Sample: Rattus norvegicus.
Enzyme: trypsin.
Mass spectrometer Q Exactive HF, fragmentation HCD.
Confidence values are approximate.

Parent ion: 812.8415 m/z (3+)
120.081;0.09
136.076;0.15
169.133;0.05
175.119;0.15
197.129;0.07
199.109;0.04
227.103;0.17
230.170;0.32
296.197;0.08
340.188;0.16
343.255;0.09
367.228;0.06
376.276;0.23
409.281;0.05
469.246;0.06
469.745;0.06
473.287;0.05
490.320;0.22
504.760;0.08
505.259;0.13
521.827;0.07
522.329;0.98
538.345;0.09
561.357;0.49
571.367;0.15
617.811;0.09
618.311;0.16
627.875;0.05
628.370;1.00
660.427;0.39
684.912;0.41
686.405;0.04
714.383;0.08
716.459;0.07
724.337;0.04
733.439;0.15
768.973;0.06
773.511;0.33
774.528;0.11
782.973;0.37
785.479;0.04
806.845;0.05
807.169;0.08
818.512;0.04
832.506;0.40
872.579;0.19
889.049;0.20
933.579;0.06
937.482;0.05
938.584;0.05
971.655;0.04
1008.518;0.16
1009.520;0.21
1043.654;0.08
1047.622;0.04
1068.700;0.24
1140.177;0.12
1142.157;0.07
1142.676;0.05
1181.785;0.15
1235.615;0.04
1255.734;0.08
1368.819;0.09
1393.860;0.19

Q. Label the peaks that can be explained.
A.
mz,ion
376.276,y1 +K[TMT6plex]
490.320,y2 +N
561.357,y3 +A
660.427,y4 +V
773.511,y5 +I
872.579,y6 +V
971.655,y7 +V
1068.700,y8 +P
1181.785,y9 +L
1393.860,y11 +PD
933.579,y13^2 +K[TMT6plex]D
343.255,b1 +[TMT6plex]-L
571.367,b3 +LD
1043.654,b5 +K[TMT6plex]D
522.329,b5^2
1255.734,b7 +PD
628.370,b7^2
1368.819,b8 +L
684.912,b8^2
733.439,b9^2 +P
782.973,b10^2 +V
832.506,b11^2 +V
889.049,b12^2 +I
938.584,b13^2 +V
806.845,parent-H2O^3
807.169,parent-NH3^3
169.133,int PV-CO
197.129,int PV
296.197,int PVV
409.281,int LPVV
230.170,cleaved tag

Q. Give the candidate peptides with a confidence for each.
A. [TMT6plex]-LLDK[TMT6plex]DPDLPVVIVANK[TMT6plex]
Confidence in the match: 99%

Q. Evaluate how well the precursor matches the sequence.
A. m/z calculated: 812.8397. Resulting error: +2.3 ppm.

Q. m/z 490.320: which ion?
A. Ion y2 is the peak at m/z 490.320: the last 2 residues (NK), charge 1+.

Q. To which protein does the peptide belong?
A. ADP-ribosylation factor like GTPase 10 (Arl10, A0A8I6AS90), residues 203 to 218.